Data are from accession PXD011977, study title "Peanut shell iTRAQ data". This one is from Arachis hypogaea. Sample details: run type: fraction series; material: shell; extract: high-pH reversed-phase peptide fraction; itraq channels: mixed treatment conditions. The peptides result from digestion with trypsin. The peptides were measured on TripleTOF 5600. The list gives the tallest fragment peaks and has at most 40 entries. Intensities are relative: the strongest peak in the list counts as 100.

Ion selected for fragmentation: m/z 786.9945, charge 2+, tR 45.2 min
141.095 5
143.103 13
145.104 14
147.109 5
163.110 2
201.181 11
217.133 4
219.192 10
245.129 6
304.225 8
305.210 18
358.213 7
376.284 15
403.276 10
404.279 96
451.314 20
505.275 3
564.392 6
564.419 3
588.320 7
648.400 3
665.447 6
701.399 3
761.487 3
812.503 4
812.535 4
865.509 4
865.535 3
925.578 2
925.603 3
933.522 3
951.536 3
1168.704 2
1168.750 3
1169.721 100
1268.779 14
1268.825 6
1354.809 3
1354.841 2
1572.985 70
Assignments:
  217.133 int PF-CO
  245.129 int PF
  305.210 tag ion
  358.213 int PFL
  376.284 a1
  404.279 b1
  451.314 y1
  505.275 int PFLF
  564.392 y2
  648.400 b3
  665.447 y3
  761.487 b4
  812.503 y4
  925.603 y5
  1169.721 y7
  1572.985 precursor
Candidates:
* (itraq8)-VPFLFTIK(itraq8), 99%
Precursor error: -9.9 ppm | Matched intensity: 72% | Precursor neutral mass: 1571.974 Da